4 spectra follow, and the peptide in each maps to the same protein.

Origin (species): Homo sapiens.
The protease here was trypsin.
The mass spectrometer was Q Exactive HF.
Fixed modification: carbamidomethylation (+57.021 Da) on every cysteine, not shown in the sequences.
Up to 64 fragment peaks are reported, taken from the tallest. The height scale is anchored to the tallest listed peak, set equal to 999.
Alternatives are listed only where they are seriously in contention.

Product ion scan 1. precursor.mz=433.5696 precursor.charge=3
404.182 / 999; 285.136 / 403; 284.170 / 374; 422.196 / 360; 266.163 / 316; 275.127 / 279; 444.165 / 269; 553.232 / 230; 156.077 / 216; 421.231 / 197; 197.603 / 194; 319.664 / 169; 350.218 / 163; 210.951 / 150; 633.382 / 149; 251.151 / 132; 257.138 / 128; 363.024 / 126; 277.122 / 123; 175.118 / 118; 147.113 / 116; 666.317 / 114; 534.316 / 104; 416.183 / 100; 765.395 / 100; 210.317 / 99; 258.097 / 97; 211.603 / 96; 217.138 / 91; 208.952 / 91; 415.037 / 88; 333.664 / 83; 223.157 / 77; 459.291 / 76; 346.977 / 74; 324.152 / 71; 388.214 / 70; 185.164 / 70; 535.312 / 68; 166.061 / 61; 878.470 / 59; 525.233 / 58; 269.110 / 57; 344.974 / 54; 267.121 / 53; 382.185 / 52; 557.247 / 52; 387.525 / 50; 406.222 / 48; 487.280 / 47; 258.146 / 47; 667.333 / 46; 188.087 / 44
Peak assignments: 147.113 = y1 | 211.603 = b3++ | 223.157 = internal IH-CO | 251.151 = internal IH | 257.138 = a2 | 266.163 = y2-H2O | 267.121 = b2-H2O | 275.127 = internal HH | 277.122 = b4++ | 284.170 = y2 | 285.136 = b2 | 333.664 = b5++ | 350.218 = internal VIH | 404.182 = b3-H2O | 421.231 = y3 | 422.196 = b3 | 487.280 = internal VIHH | 534.316 = y4 | 553.232 = b4 | 633.382 = y5 | 666.317 = b5 | 765.395 = b6 | 878.470 = b7
First choice: HFHMIVIHHK (prob. 99%)

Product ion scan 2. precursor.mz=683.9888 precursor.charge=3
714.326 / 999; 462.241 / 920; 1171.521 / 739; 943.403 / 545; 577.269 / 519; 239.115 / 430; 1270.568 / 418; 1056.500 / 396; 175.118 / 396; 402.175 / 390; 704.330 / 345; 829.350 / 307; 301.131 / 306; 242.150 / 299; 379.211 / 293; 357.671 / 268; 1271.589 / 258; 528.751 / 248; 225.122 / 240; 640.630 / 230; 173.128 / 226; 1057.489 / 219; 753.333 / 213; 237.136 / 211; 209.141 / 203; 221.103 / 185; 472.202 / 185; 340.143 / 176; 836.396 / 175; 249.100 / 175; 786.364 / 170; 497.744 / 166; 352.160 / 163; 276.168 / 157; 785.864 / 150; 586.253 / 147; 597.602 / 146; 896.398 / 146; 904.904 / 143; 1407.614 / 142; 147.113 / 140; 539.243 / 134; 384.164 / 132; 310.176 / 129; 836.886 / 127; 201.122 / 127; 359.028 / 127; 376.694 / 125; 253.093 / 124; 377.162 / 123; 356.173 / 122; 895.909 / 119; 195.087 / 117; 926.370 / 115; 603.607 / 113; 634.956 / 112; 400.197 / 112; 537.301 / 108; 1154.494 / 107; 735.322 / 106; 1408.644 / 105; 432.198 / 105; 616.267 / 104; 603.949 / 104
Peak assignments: 175.118 = y1 | 209.141 = internal HV-CO | 221.103 = internal HT-H2O | 225.122 = b2-NH3 | 237.136 = internal HV | 239.115 = internal HT | 242.150 = b2 | 253.093 = internal DH | 276.168 = y2 | 301.131 = internal YH | 352.160 = internal HVD | 357.671 = y5++ | 379.211 = b3 | 400.197 = internal YHV | 402.175 = internal HTY | 462.241 = y3 | 472.202 = y7++ | 497.744 = b8++ | 528.751 = y8++ | 577.269 = y4 | 586.253 = y9++ | 603.607 = y14+++ | 704.330 = y11++ | 714.326 = y5 | 785.864 = y12++ | 786.364 = y12++ iso1 | 829.350 = y6 | 836.396 = y13++ | 895.909 = y14-H2O++ | 896.398 = y14-NH3++ | 904.904 = y14++ | 926.370 = y7-NH3 | 943.403 = y7 | 1056.500 = y8 | 1154.494 = y9-NH3 | 1171.521 = y9 | 1270.568 = y10 | 1407.614 = y11
First choice: IQHTYHVDINDHDWTR (prob. 99%)

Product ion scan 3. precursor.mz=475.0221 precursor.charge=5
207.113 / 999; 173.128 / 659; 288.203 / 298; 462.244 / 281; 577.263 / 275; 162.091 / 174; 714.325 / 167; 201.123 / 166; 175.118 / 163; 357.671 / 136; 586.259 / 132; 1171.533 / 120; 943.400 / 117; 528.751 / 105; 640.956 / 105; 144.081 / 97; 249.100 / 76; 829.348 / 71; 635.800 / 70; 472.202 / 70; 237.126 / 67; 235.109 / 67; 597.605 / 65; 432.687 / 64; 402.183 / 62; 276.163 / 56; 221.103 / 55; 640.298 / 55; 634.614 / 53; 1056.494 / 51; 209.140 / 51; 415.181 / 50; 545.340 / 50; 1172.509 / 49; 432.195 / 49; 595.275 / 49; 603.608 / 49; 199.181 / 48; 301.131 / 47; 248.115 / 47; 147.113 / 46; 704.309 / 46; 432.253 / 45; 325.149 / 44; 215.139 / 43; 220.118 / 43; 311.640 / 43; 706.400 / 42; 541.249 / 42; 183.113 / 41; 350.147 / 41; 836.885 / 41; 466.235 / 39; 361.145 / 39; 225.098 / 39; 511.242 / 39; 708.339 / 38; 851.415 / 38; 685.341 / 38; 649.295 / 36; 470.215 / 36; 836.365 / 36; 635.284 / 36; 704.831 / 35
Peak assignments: 173.128 = internal SI-CO | 175.118 = y1 | 183.113 = internal SI-H2O | 201.123 = internal SI | 207.113 = a2 | 235.109 = b2 | 276.163 = y2 | 301.131 = internal YH | 357.671 = y5++ | 415.181 = y6++ | 462.244 = y3 | 472.202 = y7++ | 528.751 = y8++ | 577.263 = y4 | 586.259 = y9++ | 603.608 = y14+++ | 635.800 = y10++ | 649.295 = b11-H2O++ | 714.325 = y5 | 829.348 = y6 | 836.365 = y13++ | 943.400 = y7 | 1056.494 = y8 | 1171.533 = y9
First choice: SFSIQHTYHVDINDHDWTR (prob. 99%)

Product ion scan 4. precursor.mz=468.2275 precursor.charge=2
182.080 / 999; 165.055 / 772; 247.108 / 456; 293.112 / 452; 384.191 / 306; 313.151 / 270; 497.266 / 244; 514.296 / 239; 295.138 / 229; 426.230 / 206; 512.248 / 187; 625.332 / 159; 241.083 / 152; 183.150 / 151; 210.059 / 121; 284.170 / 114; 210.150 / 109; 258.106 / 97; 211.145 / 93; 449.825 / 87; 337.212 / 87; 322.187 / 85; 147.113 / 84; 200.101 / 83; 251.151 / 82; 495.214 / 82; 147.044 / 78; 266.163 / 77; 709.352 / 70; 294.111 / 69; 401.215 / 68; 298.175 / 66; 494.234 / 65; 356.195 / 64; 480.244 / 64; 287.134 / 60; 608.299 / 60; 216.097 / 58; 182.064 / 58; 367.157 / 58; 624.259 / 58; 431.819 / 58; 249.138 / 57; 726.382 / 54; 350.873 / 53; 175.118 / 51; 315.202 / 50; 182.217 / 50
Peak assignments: 182.080 = y1 | 183.150 = a2 | 211.145 = b2 | 287.134 = internal SQA | 293.112 = y2-H2O | 295.138 = internal PSQ-H2O | 298.175 = b3 | 313.151 = internal PSQ | 426.230 = b4 | 480.244 = b5-NH3 | 497.266 = b5 | 608.299 = b6-NH3 | 625.332 = b6
First choice: IPSQAQEY (prob. 98%)

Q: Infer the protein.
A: Semenogelin-2 (SEMG2, Q02383).

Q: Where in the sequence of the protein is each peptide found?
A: SFSIQHTYHVDINDHDWTR (62-80), IQHTYHVDINDHDWTR (65-80), HFHMIVIHHK (122-131), IPSQAQEY (392-399).

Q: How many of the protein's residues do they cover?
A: Sequence coverage is 6% (37 of 582 residues).